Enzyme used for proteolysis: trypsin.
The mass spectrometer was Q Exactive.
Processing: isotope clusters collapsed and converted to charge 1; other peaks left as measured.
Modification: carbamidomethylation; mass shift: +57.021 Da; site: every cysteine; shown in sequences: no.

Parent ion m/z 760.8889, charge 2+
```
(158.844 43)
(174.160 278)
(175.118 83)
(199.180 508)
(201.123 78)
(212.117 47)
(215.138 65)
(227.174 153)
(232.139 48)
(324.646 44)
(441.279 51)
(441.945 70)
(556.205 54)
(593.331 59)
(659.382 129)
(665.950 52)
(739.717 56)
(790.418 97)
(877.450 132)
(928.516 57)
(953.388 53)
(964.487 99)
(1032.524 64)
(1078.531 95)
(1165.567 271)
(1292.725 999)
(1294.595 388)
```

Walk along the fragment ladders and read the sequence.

The precursor is at m/z 760.8889, its charge is 2+, and its neutral mass is 1519.763 Da.

Series: y; read from: C-terminus; start: water plus a proton (19.018):
y1 175.118: +156.100 = R
y2 232.139: +57.021 = G
y 659.382: +427.243 = a gap of unknown composition
y 790.418: +131.036 = M
y 877.450: +87.032 = S
y 964.487: +87.037 = S
y 1078.531: +114.044 = N
y 1165.567: +87.036 = S
y 1294.595: +129.028 = E
Delta mass, final y ion to intact peptide (MH+): 226.18 = a gap consistent with L/I + L/I

So far the sequence reads <gap 226.18>ESNSSM<gap 427.243>GR, with masses in place of the unread parts.

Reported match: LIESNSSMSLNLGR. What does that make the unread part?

LI accounts for the 226.18 gap (calc. 226.168).
SLNL accounts for the 427.243 gap (calc. 427.243).
Peptide mass: 1519.766 Da (calculated).

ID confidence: 0.99
Peak assignments: 175.12 y1; 232.14 y2; 659.38 y6; 790.42 y7; 877.45 y8; 964.49 y9; 1078.53 y10; 1165.57 y11; 1294.60 y12; 227.17 b2; 199.18 a2; 201.12 int. SL